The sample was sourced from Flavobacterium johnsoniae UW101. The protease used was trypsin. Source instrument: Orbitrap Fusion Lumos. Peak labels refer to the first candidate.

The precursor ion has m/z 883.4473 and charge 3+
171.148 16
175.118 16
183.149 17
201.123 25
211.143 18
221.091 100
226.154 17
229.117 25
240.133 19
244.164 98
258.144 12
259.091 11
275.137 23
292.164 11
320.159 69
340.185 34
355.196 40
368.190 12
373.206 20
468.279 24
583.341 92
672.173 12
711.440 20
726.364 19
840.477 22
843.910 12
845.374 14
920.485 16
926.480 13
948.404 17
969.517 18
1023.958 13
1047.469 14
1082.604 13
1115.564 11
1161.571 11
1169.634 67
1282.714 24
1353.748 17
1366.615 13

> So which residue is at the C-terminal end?
The residue is lysine (K).

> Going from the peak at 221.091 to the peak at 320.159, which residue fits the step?
The spacing of 99.068 matches valine (V), whose residue mass is 99.068.

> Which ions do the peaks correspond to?
m/z 244.16: y2
m/z 373.21: y3
m/z 583.34: y5
m/z 711.44: y6
m/z 840.48: y7
m/z 969.52: y8
m/z 1082.60: y9
m/z 1169.63: y10
m/z 1282.71: y11
m/z 1353.75: y12
m/z 1115.56: y19^2+
m/z 221.09: b2
m/z 320.16: b3
m/z 1366.62: b12
m/z 226.15: y2-H2O
m/z 355.20: y3-H2O
m/z 468.28: y4-H2O
m/z 292.16: a3
m/z 183.15: PI-CO internal
m/z 201.12: IS internal
m/z 211.14: PI internal
m/z 229.12: VE internal
m/z 240.13: EK-H2O internal
m/z 258.14: EK internal
m/z 259.09: EE internal
m/z 340.19: PIE internal

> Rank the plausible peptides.
#1 YGVVEFDENKNAISIEEKPIEPK	99%

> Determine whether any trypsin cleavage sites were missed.
n = 1; after K10.

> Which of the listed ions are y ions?
y2, y3, y5, y6, y7, y8, y9, y10, y11, y12 and y19.

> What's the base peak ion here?
The ion at m/z 221.091 is b2, corresponding to the first 2 residues (YG), charge 1+.